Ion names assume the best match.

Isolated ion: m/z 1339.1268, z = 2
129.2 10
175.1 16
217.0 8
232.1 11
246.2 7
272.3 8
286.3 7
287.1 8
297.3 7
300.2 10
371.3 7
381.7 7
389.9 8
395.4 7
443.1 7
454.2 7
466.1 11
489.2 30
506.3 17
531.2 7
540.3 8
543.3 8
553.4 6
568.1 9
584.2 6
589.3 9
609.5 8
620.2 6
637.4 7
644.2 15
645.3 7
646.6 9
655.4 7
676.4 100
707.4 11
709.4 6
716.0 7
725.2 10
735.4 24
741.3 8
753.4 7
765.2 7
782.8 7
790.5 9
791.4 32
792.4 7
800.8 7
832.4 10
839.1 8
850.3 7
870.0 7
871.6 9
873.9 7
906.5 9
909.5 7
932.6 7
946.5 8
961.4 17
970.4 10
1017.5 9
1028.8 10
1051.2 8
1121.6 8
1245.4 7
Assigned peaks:
y1: 175.1
y4: 506.3
y6: 676.4
y7: 791.4
y8: 906.5
b2: 232.1
b4: 466.1
b6: 735.4
b7: 832.4
b8: 961.4
y4-NH3: 489.2
a6: 707.4
y7 isotope: 792.4
Peptide candidates:
  AC[+57.0215]YALRPEGINWPENDDGLPSFR | firm
Mods: carbamidomethylation on C2 | Formula: C118H173N33O37S | Theoretical neutral mass: 2676.2391 Da | Precursor error: -0.0 ppm | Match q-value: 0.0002 | Precursor neutral mass: 2676.239 Da

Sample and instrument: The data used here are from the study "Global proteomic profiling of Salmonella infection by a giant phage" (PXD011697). The sample: organism: Salmonella enterica serovar Typhimurium; material: cells; medium: M9CA medium with glucose. Peptides were generated by digestion with trypsin. The peptides were measured on Orbitrap Fusion Lumos. Fragments were measured at unit resolution, so match them within 0.5 m/z.